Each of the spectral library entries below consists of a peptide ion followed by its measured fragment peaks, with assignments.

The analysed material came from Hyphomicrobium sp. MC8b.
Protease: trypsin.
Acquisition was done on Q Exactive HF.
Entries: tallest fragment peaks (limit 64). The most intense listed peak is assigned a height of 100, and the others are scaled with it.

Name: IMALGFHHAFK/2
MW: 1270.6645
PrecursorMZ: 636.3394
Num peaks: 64
100.08 5
101.07 17
104.05 11 immonium M
110.07 22 immonium H
120.08 15 immonium F
124.11 5
127.09 6
129.07 4
129.10 31 y1-H2O
130.09 16 y1-NH3
136.08 17
145.10 13
147.11 30 y1
155.08 15
157.13 18
159.08 5
169.13 100
173.09 15
175.09 7
175.12 15
181.11 7
185.13 4
200.10 6
200.14 5
203.08 13
204.13 16
209.10 16
212.10 26
217.14 86 a2
230.11 12
244.13 4
245.13 72 b2
257.13 4
273.16 4
275.13 15
294.18 15 y2
301.15 6
301.19 67
316.17 28 b3
320.17 4 y5++
337.15 4
338.16 6
342.16 11 int. GFH
365.22 5 y3
372.22 16
451.22 5
479.21 5
481.25 4
485.29 4
498.28 4
502.27 26 y4
526.28 12
550.25 16
592.30 4
621.32 5
639.34 14 y5
663.33 16
706.37 5
734.37 12
843.43 26 y7
844.45 4
881.43 6
956.51 12 y8
1027.55 17 y9
Assignment confidence: 0.99

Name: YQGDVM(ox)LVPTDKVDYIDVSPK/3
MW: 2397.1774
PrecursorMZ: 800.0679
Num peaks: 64
175.12 21
181.10 93
185.09 9
187.11 13
207.11 20
212.37 13
213.09 25
226.12 11
226.15 19 y2-H2O
233.13 11
244.13 11
244.16 75 y2
247.11 18
258.08 12
261.13 15
272.12 18 int. GDV
275.10 22 b2-NH3
292.13 33 b2
296.20 11
314.14 11 int. PTD
326.17 10
331.20 34 y3
355.16 19
360.20 33 int. VM(ox)L
362.14 10 int. DVM(ox)
383.16 11
419.16 26 int. GDVM(ox)
430.27 27 y4
442.23 27
468.25 20
504.25 14
523.29 10
530.19 21
532.24 29
541.29 16
545.30 17 y5
546.28 14
567.31 11
599.30 10
631.32 11 y11-NH3++
656.32 17 int. PTDKVD
658.37 16 y6
699.45 29
732.37 17
738.89 32 y13++
819.39 13
821.44 28 y7
831.43 21
906.45 13
932.47 21
936.47 30 y8
960.47 23
1035.54 24 y9
1047.50 31
1061.53 31
1146.57 21
1163.61 14 y10
1174.60 17
1233.59 25
1278.66 10 y11
1289.63 15
1386.67 13
1458.75 12 y13-H2O
1476.76 100 y13
Assignment confidence: 0.99

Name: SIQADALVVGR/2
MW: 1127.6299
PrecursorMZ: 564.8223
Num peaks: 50
84.04 14 immonium Q-NH3
86.10 18 immonium L/I
87.06 5
101.07 29 immonium Q
112.09 2 immonium R-NH3
116.07 1
120.08 29
127.09 1
128.11 5
129.10 7
136.08 3
154.10 6
155.08 6
158.09 4 y1-NH3
172.11 7 int. QA-CO
173.13 100 a2
175.12 16 y1
182.09 3
183.08 2
185.13 2 int. AL
187.07 2 int. AD
191.12 6
200.10 4 int. QA
201.12 20 b2
215.11 7 y2-NH3
219.11 2
232.14 15 y2
258.11 5 int. ADA
284.20 3 int. ALV
297.12 6
298.10 7
300.16 5 int. DAL
314.18 5 y3-NH3
315.13 2 int. QAD
329.18 6 b3
331.21 20 y3
341.15 4
341.18 2
369.14 9
371.19 5 int. ADAL
430.28 25 y4
455.76 13 y9-H2O++
482.23 3
543.36 16 y5
614.40 42 y6
729.42 30 y7
752.34 3
800.46 39 y8
911.50 10 y9-NH3
928.52 26 y9
Assignment confidence: 0.99

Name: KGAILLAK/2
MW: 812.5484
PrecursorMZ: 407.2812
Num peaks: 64
70.06 2
70.07 43
72.08 10
75.06 2
84.08 100 immonium K-NH3
86.10 51 immonium L/I
101.07 6
101.11 4 a1
110.07 4
120.08 11
127.09 7
129.07 6
129.10 50 y1-H2O
130.09 20 y1-NH3
131.08 2
136.08 14
143.12 11
147.11 25 y1
155.08 6
159.09 4
175.12 8
183.15 15
185.16 2
197.16 2
199.18 2
200.14 2 y2-H2O
201.12 2 y2-NH3
211.14 9
212.14 1
213.01 4
213.16 2
218.15 11 y2
226.12 3
227.17 4
229.12 2
230.15 4
240.13 4 b3-NH3
242.15 14 int. GAI
248.16 20
257.16 2 b3
298.21 4 int. AIL
310.21 5
325.22 2 b7-H2O++
327.24 2
329.19 1
331.23 4 y3
343.71 5
353.22 4 b4-NH3
355.23 10 int. GAIL
359.19 11
370.25 5 b4
377.20 4
426.27 2
444.32 2 y4
455.34 4 a5
466.30 4 b5-NH3
468.32 1
476.27 13
483.33 7 b5
503.24 2
514.37 2
589.36 11
590.35 2
685.46 3 y7
Assignment confidence: 0.99

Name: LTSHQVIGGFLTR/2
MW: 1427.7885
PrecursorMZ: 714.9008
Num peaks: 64
101.07 5 immonium Q
110.06 4
110.07 64 immonium H
120.08 34 immonium F
129.10 7
130.09 4
136.07 11
143.12 15 int. IG-CO
147.11 5
155.09 6
158.09 5 y1-NH3
171.08 6
171.11 10 int. IG
175.12 38 y1
178.13 11
179.09 6
187.14 5 a2
191.12 4
197.10 19 int. SH-CO
197.13 6 b2-H2O
207.09 4 int. SH-H2O
215.14 5 b2
219.11 4
223.11 44
225.10 39 int. SH
242.15 4
251.10 18
266.12 20 int. HQ
317.14 4
318.18 12 int. GFL
330.11 5
335.15 5 int. SHQ-H2O
353.15 20 int. SHQ
372.22 4 y3-NH3
375.21 5
393.22 6
411.23 17 a4
421.22 6 b4-H2O
439.23 4 b4
456.25 16
462.23 5
533.26 6
546.80 5
547.31 15
564.32 17 y10++
567.29 26 b5
634.31 19
650.36 63 y6
666.36 6 b6
706.39 4 parent-NH3++
747.40 17
748.40 19
763.30 5
763.45 80 y7
860.48 15
862.51 100 y8
926.37 12
972.55 6 y9-H2O
973.55 25 y9-NH3
990.57 88 y9
1076.57 17
1127.63 7 y10
1128.61 4
1214.67 13 y11
Assignment confidence: 0.99